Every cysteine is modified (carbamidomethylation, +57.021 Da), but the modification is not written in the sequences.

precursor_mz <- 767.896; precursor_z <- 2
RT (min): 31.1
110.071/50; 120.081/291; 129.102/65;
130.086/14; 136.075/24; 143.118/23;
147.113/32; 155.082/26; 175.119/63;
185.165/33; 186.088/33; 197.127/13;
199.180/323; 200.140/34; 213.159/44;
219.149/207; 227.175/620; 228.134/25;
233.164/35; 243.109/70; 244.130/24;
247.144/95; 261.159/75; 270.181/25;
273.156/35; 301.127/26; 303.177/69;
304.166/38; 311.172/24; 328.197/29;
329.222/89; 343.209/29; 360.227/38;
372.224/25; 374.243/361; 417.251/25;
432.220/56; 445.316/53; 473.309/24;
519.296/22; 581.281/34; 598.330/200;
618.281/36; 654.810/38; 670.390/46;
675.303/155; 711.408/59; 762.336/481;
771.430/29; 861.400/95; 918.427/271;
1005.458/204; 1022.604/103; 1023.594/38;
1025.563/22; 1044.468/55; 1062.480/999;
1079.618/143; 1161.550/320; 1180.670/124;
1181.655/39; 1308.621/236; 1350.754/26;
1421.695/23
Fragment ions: 120.081 [Imm-F], 175.119 [y1+], 199.180 [a2+], 219.149 [int FV-CO], 227.175 [b2+], 233.164 [int LF-CO], 244.130 [int VGS], 247.144 [int FV], 261.159 [int LF], 303.177 [y3+], 304.166 [int FVG], 360.227 [int LFV], 374.243 [b3+], 417.251 [int LFVG], 432.220 [y4+], 445.316 [a4+], 473.309 [b4+], 581.281 [y13++], 618.281 [y6+], 654.810 [y14++], 675.303 [y7+], 762.336 [y8+], 861.400 [y9+], 918.427 [y10+], 1005.458 [y11+], 1044.468 [y12-H2O+], 1062.480 [y12+], 1161.550 [y13+], 1308.621 [y14+], 1421.695 [y15+]
Candidates, best first:
#1 ILFVGSGVSGGEEGAR (99%)
Mods: none
Elemental formula: C66H107N19O23
Calculated mass: 1533.7787 Da
Explained intensity: 77%
Protein's organism: Homo sapiens
Neutral mass: 1533.777 Da
Order not fixed by the main ion series: G11-E12, G14-A15

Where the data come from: The sample was obtained from Homo sapiens. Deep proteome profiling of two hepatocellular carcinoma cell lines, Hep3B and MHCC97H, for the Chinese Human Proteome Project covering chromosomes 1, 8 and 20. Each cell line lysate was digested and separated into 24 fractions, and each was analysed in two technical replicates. Fragmented using HCD.